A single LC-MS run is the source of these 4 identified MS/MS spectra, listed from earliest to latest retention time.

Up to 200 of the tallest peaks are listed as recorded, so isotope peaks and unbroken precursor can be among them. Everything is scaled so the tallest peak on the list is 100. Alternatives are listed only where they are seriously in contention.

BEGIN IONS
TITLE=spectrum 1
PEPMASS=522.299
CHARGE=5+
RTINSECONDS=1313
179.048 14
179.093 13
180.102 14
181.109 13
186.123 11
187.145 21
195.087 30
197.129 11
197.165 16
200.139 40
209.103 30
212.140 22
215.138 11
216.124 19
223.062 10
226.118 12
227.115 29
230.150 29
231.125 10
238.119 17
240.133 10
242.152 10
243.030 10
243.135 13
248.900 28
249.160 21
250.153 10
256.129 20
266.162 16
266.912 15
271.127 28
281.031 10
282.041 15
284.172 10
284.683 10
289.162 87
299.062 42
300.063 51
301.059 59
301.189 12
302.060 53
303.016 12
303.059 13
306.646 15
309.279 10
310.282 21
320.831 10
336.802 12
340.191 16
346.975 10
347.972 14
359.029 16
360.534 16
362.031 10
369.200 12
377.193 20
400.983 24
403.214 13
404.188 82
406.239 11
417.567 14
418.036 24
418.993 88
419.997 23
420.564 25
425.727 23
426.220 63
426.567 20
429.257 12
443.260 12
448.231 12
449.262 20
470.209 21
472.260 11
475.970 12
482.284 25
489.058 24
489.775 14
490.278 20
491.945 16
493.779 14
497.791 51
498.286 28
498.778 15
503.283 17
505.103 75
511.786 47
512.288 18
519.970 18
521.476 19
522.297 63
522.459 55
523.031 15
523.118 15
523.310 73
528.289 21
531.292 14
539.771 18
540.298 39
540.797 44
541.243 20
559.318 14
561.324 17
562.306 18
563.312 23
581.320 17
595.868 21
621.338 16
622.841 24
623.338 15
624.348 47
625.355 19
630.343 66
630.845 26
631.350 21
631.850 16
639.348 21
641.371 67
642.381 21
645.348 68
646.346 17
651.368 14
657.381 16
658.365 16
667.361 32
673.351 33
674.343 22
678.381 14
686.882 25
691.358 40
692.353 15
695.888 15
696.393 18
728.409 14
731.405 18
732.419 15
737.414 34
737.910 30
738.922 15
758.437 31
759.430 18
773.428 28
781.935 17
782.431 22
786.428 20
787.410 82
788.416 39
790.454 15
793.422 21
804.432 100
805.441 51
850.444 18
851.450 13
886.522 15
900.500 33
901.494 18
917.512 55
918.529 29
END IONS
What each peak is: 804.432: y(7), 787.410: y(7)-17, 641.371: y(6), 630.343: b(11)-18^2+, 522.297: precursor^5+, 917.512: y(8), 805.441: y(7) M+1, 624.348: y(6)-17, 511.786: b(8)^2+, 540.797: b(9)^2+ M+1, 788.416: y(7)-17 M+1, 540.298: b(9)^2+, 737.414: b(13)-18^2+, 900.500: y(8)-17, 737.910: b(13)-18^2+ M+1, 230.150: b(2), 773.428: b(14)-17^2+, 630.845: b(11)-18^2+ M+1, 686.882: b(12)-18^2+, 212.140: b(2)-18, 782.431: b(14)^2+ M+1, 639.348: b(11)^2+, 631.350: b(11)-18^2+ M+2, 490.278: int(LYGR), 426.567: b(11)^3+, 256.129: int(GPT), 377.193: int(YGR), 625.355: y(6)-17 M+1, 696.393: b(12)^2+ M+1, 512.288: b(8)^2+ M+1, 781.935: b(14)^2+, 238.119: int(GPT-18), 360.534: b(9)^3+, 631.850: b(11)-18^2+ M+3, 340.191: y(3)-17, 657.381: y(12)-17^2+, 695.888: b(12)^2+, 531.292: b(9)-18^2+, 243.135: y(2)-17, 448.231: int(YGRA), 443.260: b(7)^2+, 301.189: int(TAK), 250.153: b(6)^3+, 242.152: y(2)-18
ID: TKKFSRHHGPTITAKLYGRAPQL
Match probability: 0.90
Elemental formula: C118H191N37O30; Backbone bonds with an ion: 11 of 22

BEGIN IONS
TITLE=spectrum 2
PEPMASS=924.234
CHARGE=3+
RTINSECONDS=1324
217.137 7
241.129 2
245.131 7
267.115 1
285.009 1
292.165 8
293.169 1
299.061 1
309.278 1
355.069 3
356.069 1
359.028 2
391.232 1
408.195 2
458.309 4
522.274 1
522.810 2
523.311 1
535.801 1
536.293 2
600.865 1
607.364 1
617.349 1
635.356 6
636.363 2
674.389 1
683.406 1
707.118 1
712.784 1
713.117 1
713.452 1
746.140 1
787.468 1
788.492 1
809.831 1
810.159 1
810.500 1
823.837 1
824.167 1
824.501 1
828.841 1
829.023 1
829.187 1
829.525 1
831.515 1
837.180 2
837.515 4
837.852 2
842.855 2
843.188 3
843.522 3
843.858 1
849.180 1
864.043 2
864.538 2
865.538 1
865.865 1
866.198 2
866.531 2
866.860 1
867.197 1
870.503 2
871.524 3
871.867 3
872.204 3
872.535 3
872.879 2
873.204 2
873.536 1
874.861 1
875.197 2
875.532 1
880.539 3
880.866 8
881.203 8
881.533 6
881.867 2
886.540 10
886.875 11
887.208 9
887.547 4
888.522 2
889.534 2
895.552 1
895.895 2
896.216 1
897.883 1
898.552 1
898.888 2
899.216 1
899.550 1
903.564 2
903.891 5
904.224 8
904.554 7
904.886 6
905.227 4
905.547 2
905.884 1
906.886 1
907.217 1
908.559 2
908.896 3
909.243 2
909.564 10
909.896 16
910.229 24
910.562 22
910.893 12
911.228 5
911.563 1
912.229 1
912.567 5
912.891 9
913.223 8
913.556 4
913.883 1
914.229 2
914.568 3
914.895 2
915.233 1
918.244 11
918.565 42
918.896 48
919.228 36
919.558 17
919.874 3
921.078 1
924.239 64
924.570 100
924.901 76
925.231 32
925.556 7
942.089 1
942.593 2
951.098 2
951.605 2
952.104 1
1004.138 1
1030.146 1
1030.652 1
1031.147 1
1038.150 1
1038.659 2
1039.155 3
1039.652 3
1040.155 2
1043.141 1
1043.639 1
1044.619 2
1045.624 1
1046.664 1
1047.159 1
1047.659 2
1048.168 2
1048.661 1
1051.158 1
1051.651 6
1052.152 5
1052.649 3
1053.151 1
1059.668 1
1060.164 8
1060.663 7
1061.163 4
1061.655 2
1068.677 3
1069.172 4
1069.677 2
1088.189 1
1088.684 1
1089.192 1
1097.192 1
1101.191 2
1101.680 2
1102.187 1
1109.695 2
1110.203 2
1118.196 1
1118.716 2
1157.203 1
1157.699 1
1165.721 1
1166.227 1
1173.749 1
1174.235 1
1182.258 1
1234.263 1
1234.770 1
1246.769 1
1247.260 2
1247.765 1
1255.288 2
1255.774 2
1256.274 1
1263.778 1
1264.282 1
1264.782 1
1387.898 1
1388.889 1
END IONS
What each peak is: 924.570: precursor^3+ M+1, 924.901: precursor^3+ M+2, 924.239: precursor^3+, 918.896: precursor-17^3+ M+1, 918.565: precursor-17^3+, 919.228: precursor-17^3+ M+2, 925.231: precursor^3+ M+3, 919.558: precursor-17^3+ M+3, 886.875: y(22)^3+ M+1, 918.244: precursor-18^3+, 886.540: y(22)^3+, 887.208: y(22)^3+ M+2, 292.165: int(YK), 1060.164: y(18)-17^2+, 217.137: a(2), 245.131: b(2), 1060.663: y(18)-17^2+ M+1, 635.356: b(5), 887.547: y(22)^3+ M+3, 1061.163: y(18)-17^2+ M+2, 1069.172: y(18)^2+ M+1, 458.309: y(4), 1068.677: y(18)^2+, 870.503: y(8)-18, 1069.677: y(18)^2+ M+2, 864.043: b(14)^2+, 536.293: b(4), 522.810: y(9)^2+, 408.195: b(3), 888.522: y(8), 864.538: b(14)^2+ M+1, 1110.203: y(19)-17^2+ M+1, 636.363: b(5) M+1, 1255.288: y(21)-17^2+, 1109.695: y(19)-17^2+, 1044.619: y(9), 942.593: b(15)^2+ M+1, 617.349: b(5)-18, 293.169: int(YK) M+1, 1173.749: y(20)-17^2+, 1059.668: y(18)-18^2+, 898.552: y(15)-17^2+, 829.525: y(14)^2+ M+1, 523.311: y(9)^2+ M+1, 1157.203: b(19)^2+, 1118.196: y(19)^2+, 522.274: int(MYKV), 1264.282: b(21)^2+ M+1, 391.232: int(YKV), 942.089: b(15)^2+, 1045.624: y(9) M+1, 1157.699: b(19)^2+ M+1, 600.865: y(10)^2+, 1263.778: b(21)^2+, 787.468: y(7), 829.023: y(14)^2+, 1182.258: y(20)^2+, 1264.782: b(21)^2+ M+2, 674.389: y(6), 607.364: a(5)
ID: IMYKVPLIRKKSLRRTLSERGLL
Match probability: 0.99
Elemental formula: C125H224N38O30S; Backbone bonds with an ion: 13 of 22

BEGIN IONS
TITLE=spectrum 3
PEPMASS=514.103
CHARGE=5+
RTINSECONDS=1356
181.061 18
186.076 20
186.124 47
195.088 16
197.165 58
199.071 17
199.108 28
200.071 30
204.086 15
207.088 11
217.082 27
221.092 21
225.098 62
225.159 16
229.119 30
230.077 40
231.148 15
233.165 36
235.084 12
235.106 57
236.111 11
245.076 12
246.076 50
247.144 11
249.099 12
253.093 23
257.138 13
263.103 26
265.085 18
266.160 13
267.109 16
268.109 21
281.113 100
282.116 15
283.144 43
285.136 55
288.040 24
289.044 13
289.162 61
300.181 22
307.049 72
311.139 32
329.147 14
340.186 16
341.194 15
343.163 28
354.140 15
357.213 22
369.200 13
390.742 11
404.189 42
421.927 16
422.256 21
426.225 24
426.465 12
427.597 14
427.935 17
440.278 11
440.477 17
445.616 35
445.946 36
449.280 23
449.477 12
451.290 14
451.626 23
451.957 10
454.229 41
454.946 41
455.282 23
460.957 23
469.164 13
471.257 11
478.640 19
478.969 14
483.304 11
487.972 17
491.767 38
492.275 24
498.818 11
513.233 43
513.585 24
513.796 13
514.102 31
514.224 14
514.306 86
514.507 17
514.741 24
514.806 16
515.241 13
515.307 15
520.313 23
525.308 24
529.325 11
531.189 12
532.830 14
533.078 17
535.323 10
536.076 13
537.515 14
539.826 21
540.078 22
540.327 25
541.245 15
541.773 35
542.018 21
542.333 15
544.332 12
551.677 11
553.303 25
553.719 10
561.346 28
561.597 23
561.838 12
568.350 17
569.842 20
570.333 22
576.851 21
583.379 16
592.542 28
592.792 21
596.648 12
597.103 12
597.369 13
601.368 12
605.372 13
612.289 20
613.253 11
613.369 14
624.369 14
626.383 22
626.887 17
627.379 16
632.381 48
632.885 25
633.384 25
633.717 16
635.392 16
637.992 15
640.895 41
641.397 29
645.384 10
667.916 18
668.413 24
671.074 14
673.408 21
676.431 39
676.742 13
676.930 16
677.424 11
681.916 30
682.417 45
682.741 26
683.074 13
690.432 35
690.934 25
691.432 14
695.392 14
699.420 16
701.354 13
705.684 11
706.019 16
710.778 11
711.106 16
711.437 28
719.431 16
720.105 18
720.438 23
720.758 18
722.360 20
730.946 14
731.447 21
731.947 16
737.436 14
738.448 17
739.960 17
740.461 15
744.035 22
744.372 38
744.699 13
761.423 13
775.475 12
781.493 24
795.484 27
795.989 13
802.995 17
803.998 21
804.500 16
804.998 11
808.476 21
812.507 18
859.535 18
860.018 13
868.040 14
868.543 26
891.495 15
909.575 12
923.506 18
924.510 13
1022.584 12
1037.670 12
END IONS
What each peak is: 281.113: y(2), 514.306: precursor^5+ M+1, 632.381: b(11)-17^2+, 682.417: b(12)-17^2+ M+1, 454.229: b(4)-17, 640.895: b(11)^2+, 690.432: b(12)^2+, 514.102: precursor^5+, 681.916: b(12)-17^2+, 641.397: b(11)^2+ M+1, 343.163: int(IDN), 795.484: b(15)-17^2+, 868.543: b(16)^2+ M+1, 263.103: y(2)-18, 632.885: b(11)-17^2+ M+1, 553.303: b(5)-17, 633.384: b(11)-17^2+ M+2, 690.934: b(12)^2+ M+1, 449.280: b(8)^2+, 570.333: b(5), 357.213: b(3), 803.998: b(15)^2+, 731.447: b(13)-17^2+, 859.535: b(16)-17^2+, 568.350: b(10)-17^2+, 514.507: precursor^5+ M+2, 427.935: b(11)^3+ M+1, 739.960: b(13)^2+, 804.500: b(15)^2+ M+1, 340.186: b(3)-17, 225.159: b(2)-17, 699.420: y(18)^3+, 731.947: b(13)-17^2+ M+1, 341.194: b(6)-17^2+, 282.116: y(2) M+1, 740.461: b(13)^2+ M+1, 542.333: a(5), 427.597: b(11)^3+, 737.436: y(19)^3+, 691.432: b(12)^2+ M+2, 329.147: int(DNV), 868.040: b(16)^2+, 730.946: b(13)-18^2+, 795.989: b(15)-17^2+ M+1, 775.475: b(14)^2+, 440.278: b(8)-18^2+, 471.257: b(4), 483.304: int(RVQV), 804.998: b(15)^2+ M+2
ID: KIDNVKKARVQVVAGKKYFIDF
Match probability: 0.90
Elemental formula: C120H196N32O30; Backbone bonds with an ion: 11 of 21

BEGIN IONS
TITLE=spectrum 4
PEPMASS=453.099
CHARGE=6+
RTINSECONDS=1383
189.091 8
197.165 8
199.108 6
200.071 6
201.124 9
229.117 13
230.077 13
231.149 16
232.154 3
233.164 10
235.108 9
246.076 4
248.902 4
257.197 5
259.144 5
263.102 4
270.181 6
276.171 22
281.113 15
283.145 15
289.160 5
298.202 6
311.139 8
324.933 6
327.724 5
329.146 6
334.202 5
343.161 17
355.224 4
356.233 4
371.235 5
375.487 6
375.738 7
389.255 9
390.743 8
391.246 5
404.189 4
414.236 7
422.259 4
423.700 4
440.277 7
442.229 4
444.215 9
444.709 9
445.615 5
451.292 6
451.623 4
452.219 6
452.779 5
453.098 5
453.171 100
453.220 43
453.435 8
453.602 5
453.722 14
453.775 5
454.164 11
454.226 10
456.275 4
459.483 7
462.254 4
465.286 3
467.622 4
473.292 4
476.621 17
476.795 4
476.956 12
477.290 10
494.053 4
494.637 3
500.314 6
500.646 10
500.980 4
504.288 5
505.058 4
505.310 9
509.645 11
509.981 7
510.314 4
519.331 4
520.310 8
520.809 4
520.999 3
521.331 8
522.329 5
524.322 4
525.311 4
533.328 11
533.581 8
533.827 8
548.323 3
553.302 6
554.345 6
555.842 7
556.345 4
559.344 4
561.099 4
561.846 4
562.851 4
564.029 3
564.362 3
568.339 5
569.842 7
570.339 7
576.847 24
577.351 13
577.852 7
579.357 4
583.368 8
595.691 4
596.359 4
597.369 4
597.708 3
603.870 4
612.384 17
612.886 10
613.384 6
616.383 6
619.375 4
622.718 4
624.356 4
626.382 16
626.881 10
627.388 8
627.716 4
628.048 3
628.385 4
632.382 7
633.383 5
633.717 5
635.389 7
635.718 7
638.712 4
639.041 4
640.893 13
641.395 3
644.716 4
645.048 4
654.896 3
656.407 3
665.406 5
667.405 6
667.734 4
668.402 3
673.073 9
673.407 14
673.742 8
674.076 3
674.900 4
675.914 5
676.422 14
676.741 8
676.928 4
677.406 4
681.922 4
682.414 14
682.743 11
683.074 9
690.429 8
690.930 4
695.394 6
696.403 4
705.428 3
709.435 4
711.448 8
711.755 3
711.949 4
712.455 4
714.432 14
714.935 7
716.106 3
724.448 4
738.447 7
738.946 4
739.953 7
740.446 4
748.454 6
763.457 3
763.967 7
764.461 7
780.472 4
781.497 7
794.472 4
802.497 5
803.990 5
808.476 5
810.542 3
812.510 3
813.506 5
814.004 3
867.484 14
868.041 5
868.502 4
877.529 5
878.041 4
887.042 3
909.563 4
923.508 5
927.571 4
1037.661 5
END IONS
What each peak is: 276.171: b(2), 476.621: b(12)^3+, 281.113: y(2), 714.432: b(12)^2+, 476.956: b(12)^3+ M+1, 509.645: b(13)^3+, 477.290: b(12)^3+ M+2, 389.255: b(3), 414.236: b(7)-18^2+, 509.981: b(13)^3+ M+1, 763.967: b(13)^2+, 714.935: b(12)^2+ M+1, 453.098: precursor^6+, 813.506: b(14)^2+, 504.288: b(4), 259.144: b(2)-17, 877.529: b(16)^2+, 263.102: y(2)-18, 510.314: b(13)^3+ M+2, 814.004: b(14)^2+ M+1, 705.428: b(12)-18^2+
ID: FKIDNVKKARVQVVAGKKYFIDF
Match probability: 0.90
Elemental formula: C129H205N33O31; Backbone bonds with an ion: 8 of 22

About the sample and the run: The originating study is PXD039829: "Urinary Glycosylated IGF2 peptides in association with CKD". Derived from Homo sapiens. Sample preparation did not include digestion with a protease.